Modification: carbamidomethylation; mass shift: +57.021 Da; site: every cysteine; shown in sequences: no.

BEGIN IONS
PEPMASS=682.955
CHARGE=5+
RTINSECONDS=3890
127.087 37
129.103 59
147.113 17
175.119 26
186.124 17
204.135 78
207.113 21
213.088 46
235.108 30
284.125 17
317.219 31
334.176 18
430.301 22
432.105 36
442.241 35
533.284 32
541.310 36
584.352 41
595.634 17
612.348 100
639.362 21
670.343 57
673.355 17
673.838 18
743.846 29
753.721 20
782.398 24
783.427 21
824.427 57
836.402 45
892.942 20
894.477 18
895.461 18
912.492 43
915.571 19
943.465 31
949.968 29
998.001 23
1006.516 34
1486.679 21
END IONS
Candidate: VRGEVAPDAK[Carbamyl]SFVLNLGKDSNNLCLHFNPR
Estimated confidence: 99%
Mods: carbamylation on K10 | Monoisotopic mass: 3409.7313 Da | Explained intensity: 66% | Protein's organism: Homo sapiens
Fragment ions: {"y1": 175.119, "internal GK": 186.124, "internal SF-CO": 207.113, "internal PD": 213.088, "internal SF": 235.108, "internal APD": 284.125, "internal SFV": 334.176, "b4": 442.241, "y4": 533.284, "b5": 541.310, "a6": 584.352, "y15 3+": 595.634, "b6": 612.348, "y5": 670.343, "y12 2+": 743.846, "y20 3+": 782.398, "y6": 783.427, "b8": 824.427, "y14 2+": 836.402, "y15 2+": 892.942, "b9": 895.461, "y7": 943.465, "y16 2+": 949.968, "y17-NH3 2+": 998.001, "y17 2+": 1006.516, "y12": 1486.679}

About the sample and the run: The sample was prepared from Homo sapiens. Sample details: clinical group: histologically normal; time: adult; material: natural killer cells; extract: basic reversed-phase peptide fractionation; method: basic reversed-phase fractionation, LTQ Orbitrap Elite; fraction: 28. Protein cleavage by trypsin. Fragmentation technique: HCD.